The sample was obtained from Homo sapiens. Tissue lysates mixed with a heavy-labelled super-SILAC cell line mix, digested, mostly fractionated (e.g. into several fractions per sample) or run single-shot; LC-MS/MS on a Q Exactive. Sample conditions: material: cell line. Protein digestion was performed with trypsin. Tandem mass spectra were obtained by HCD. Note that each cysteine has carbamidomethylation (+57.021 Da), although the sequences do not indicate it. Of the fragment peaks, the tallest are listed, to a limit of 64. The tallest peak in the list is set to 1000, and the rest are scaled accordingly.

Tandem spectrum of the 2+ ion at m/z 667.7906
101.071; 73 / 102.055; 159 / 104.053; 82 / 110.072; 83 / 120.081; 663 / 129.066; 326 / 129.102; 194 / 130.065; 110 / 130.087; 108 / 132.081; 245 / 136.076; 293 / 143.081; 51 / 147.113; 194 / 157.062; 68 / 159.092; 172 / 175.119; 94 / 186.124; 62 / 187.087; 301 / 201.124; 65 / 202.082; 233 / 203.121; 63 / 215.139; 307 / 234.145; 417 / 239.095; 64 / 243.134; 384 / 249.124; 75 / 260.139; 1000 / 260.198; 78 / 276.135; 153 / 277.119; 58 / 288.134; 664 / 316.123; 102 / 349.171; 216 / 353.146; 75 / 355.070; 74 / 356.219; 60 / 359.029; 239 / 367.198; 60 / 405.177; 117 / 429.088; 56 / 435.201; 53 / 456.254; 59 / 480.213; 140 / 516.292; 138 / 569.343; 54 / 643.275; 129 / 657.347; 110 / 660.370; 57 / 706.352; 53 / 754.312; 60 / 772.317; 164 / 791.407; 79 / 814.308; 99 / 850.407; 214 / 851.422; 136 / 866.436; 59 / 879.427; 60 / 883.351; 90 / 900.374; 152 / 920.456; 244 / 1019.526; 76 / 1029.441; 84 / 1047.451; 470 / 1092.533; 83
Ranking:
1. TWFQEYMN[Deamidated]SK - 0.99
Formula: C61H83N13O19S | Theoretical neutral mass: 1333.5649 Da | Error: +1.3 ppm | Bonds covered: 8 of 9 | Protein: Nuclear pore complex protein Nup93 (NUP93, Q8N1F7) | Precursor neutral mass: 1333.567 Da | Stretches of unproven order: T1-W2
Assignments: y1 = 147.113; y2 = 234.145; y3 = 349.171; y4 = 480.213; y5 = 643.275; y6 = 772.317; y7 = 900.374; y8 = 1047.451; b2 = 288.134; b3 = 435.201; y1-H2O = 129.102; y1-NH3 = 130.087; y6-H2O = 754.312; y7-NH3 = 883.351; y8-H2O = 1029.441; a2 = 260.139; int. FQ = 276.135; int. FQE = 405.177; imm. Q = 101.071; imm. E = 102.055; imm. M = 104.053; imm. F = 120.081; imm. Y = 136.076; imm. W = 159.092